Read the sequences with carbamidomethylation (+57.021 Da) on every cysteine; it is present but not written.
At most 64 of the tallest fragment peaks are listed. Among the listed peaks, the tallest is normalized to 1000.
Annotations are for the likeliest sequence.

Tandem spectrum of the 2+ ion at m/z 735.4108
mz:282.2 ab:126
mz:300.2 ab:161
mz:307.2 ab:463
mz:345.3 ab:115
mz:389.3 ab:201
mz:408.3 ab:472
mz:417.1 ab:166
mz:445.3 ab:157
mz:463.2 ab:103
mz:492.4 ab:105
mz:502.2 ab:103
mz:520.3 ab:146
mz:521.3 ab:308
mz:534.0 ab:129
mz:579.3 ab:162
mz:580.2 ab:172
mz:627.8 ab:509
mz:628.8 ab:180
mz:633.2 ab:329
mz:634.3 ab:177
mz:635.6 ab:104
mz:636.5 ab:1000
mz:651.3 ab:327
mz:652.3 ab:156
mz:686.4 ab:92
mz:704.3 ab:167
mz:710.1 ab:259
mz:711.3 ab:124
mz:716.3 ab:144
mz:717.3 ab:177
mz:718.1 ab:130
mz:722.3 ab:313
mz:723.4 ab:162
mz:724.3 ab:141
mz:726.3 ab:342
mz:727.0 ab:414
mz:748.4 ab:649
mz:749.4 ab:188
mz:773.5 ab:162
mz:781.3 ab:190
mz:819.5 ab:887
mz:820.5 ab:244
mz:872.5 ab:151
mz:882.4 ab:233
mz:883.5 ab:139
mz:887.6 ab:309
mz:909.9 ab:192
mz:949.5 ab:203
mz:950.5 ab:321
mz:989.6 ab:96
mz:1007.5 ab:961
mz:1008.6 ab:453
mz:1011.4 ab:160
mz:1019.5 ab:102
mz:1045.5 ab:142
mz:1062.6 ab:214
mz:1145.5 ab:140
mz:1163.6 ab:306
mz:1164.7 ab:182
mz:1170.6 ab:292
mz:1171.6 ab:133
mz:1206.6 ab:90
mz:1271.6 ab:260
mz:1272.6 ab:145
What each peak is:
* 307.2 = y3 +GPK[Label:13C(6)]
* 408.3 = y4 +T
* 521.3 = y5 +L
* 748.4 = y7 +NL
* 819.5 = y8 +A
* 950.5 = y9 +M
* 1007.5 = y10 +G
* 1170.6 = y11 +Y
* 1271.6 = y12 +T
* 636.5 = y12²⁺
* 300.2 = b3 +VVT
* 463.2 = b4 +Y
* 520.3 = b5 +G
* 651.3 = b6 +M
* 722.3 = b7 +A
* 949.5 = b9 +NL
* 1062.6 = b10 +L
* 1163.6 = b11 +T
* 282.2 = b3-H2O
* 445.3 = b4-H2O
* 502.2 = b5-H2O
* 633.2 = b6-H2O
* 704.3 = b7-H2O
* 1045.5 = b10-NH3
* 1145.5 = b11-H2O
* 726.3 = prec-H2O²⁺
* 652.3 = b6 isotope
* 723.4 = b7 isotope
* 749.4 = y7 isotope
* 820.5 = y8 isotope
* 1008.6 = y10 isotope
* 1164.7 = b11 isotope
* 1171.6 = y11 isotope
* 1272.6 = y12 isotope
Best hit: VVTYGMANLLTGPK[Label:13C(6)] [almost certain]
Elemental formula: C60[13C]6H110N16O19S; Precursor error: +1.0 ppm; Bond coverage: 9 of 13; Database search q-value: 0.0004; Source protein: Synaptic vesicle membrane protein VAT-1 homolog (Vat1, Q62465); Location: 295-308; Order not shown by the fragments: N8-L9, G12-K14

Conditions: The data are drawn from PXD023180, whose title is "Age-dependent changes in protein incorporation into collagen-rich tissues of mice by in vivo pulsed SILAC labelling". Sample origin: Mus musculus. Sample details: treatment: pulsed SILAC heavy lysine diet. The proteins underwent trypsin digestion. Fragmentation method: CID. The fragment scans are low resolution (about ±0.5 m/z).